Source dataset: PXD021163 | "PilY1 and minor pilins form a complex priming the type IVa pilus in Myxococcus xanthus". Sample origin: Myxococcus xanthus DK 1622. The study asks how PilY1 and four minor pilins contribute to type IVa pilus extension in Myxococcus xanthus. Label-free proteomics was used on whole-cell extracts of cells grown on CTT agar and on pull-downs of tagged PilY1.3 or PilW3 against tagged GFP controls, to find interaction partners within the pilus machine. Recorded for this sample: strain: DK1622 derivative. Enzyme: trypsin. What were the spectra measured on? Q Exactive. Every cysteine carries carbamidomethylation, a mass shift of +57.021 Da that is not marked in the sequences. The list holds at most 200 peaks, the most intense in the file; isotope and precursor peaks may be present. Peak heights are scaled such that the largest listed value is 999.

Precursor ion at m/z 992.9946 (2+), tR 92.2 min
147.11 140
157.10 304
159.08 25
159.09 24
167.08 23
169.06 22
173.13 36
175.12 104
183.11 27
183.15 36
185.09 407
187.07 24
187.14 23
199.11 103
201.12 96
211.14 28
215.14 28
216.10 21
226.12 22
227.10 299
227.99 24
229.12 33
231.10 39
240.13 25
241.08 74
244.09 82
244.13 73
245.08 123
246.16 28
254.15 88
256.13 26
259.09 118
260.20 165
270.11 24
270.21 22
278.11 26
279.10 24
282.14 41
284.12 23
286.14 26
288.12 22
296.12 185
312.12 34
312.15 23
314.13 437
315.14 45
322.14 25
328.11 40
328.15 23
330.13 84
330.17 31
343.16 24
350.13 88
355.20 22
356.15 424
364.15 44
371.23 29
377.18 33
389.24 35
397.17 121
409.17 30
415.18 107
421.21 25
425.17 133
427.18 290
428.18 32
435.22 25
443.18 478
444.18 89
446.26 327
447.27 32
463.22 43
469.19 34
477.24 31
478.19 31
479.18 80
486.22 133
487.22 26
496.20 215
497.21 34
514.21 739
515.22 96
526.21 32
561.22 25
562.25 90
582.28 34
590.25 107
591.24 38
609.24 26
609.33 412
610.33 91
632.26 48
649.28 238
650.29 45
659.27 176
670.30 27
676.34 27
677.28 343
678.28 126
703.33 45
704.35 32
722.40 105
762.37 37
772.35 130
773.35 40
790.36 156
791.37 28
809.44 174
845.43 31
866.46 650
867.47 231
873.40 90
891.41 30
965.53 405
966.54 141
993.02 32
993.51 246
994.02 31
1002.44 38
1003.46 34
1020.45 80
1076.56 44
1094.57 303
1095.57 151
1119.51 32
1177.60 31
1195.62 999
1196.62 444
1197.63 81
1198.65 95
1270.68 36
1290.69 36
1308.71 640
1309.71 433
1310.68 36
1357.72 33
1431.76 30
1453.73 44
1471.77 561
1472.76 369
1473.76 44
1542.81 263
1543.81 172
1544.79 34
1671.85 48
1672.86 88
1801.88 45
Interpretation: SPEEAYLTEVGSIYGELK
Conf.: confident
Chemical formula: C89H137N19O32; Error: +3.5 ppm; Intensity explained: 86%; Cleavages seen: 16 of 17; From protein: Aldehyde dehydrogenase (MXAN_6986, Q1CWX3); Residues: 68-85; Organism: Myxococcus xanthus; Neutral mass: 1983.975 Da
Explained peaks:
* 147.11 = y1
* 157.10 = a2
* 159.08 = internal GE-CO
* 167.08 = b2-H2O
* 169.06 = internal GE-H2O
* 173.13 = internal SI-CO
* 183.11 = internal SI-H2O
* 185.09 = b2
* 187.07 = internal GE
* 187.14 = internal LT-CO
* 199.11 = internal PE-CO
* 201.12 = internal SI
* 215.14 = internal LT
* 226.12 = internal VGS-H2O
* 227.10 = internal PE
* 229.12 = internal EV
* 231.10 = internal TE
* 241.08 = internal EE-H2O
* 244.13 = internal VGS
* 259.09 = internal EE
* 260.20 = y2
* 286.14 = a3
* 296.12 = b3-H2O
* 312.12 = internal EEA-H2O
* 314.13 = b3
* 315.14 = b3 iso1
* 330.13 = internal EEA
* 330.17 = internal TEV
* 350.13 = internal YGE
* 356.15 = internal PEE
* 364.15 = internal EAY
* 371.23 = y3-H2O
* 389.24 = y3
* 415.18 = a4
* 421.21 = internal GSIY
* 425.17 = b4-H2O
* 427.18 = internal PEEA
* 428.18 = internal PEEA iso1
* 443.18 = b4
* 444.18 = b4 iso1
* 446.26 = y4
* 447.27 = y4 iso1
* 463.22 = internal IYGE
* 477.24 = internal EAYL
* 486.22 = a5
* 487.22 = a5 iso1
* 496.20 = b5-H2O
* 497.21 = b5-H2O iso1
* 514.21 = b5
* 515.22 = b5 iso1
* 590.25 = internal PEEAY
* 609.33 = y5
* 610.33 = y5 iso1
* 649.28 = a6
* 650.29 = a6 iso1
* 659.27 = b6-H2O
* 677.28 = b6
* 678.28 = b6 iso1
* 703.33 = internal PEEAYL
* 722.40 = y6
* 762.37 = a7
* 772.35 = b7-H2O
* 773.35 = b7-H2O iso1
* 790.36 = b7
* 791.37 = b7 iso1
* 809.44 = y7
* 866.46 = y8
* 867.47 = y8 iso1
* 873.40 = b8-H2O
* 891.41 = b8
* 965.53 = y9
* 966.54 = y9 iso1
* 1002.44 = b9-H2O
* 1020.45 = b9
* 1076.56 = y10-H2O
* 1094.57 = y10
* 1095.57 = y10 iso1
* 1119.51 = b10
* 1177.60 = y11-H2O
* 1195.62 = y11
* 1196.62 = y11 iso1
* 1197.63 = y11 iso2
* 1290.69 = y12-H2O
* 1308.71 = y12
* 1309.71 = y12 iso1
* 1471.77 = y13
* 1472.76 = y13 iso1
* 1473.76 = y13 iso2
* 1542.81 = y14
* 1543.81 = y14 iso1
* 1671.85 = y15
* 1672.86 = y15 iso1